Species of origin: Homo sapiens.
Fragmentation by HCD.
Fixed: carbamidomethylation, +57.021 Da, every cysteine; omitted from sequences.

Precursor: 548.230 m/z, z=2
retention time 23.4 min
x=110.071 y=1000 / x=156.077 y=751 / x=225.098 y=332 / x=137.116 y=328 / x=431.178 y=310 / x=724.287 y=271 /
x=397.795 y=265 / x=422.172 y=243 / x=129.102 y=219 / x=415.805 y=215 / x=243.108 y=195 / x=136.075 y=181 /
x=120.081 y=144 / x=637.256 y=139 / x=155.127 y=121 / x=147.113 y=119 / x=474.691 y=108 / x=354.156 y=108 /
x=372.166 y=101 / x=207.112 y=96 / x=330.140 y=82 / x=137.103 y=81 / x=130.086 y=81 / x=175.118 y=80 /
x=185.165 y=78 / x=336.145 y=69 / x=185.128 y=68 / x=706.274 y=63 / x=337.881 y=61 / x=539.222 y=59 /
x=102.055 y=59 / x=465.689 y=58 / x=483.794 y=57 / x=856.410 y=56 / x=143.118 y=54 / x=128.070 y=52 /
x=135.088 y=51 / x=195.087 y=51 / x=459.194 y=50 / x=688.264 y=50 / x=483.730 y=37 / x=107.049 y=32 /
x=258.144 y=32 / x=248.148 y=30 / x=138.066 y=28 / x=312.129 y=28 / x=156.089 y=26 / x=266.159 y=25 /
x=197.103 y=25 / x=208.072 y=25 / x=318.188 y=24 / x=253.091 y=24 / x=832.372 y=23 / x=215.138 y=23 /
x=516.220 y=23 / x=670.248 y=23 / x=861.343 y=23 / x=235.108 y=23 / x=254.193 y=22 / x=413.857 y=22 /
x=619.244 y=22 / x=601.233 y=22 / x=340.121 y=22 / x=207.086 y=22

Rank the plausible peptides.
#1 FSHSGSYSSH 99%

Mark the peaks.
imm H 110.071, y1 156.077, y2-H2O 225.098, y8++ 431.178, y7 724.287, y8-H2O++ 422.172, y2 243.108, imm Y 136.075, imm F 120.081, y6 637.256, y9++ 474.691, b3-H2O 354.156, b3 372.166, a2 207.112, y3 330.140, y7-H2O 706.274, parent-H2O++ 539.222, y9-H2O++ 465.689, b4 459.194, y1-H2O 138.066, y3-H2O 312.129, b5 516.220, y8 861.343, b2 235.108, y6-H2O 619.244

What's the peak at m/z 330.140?
That peak, m/z 330.140, is y3: the last 3 residues (SSH), charge 1+.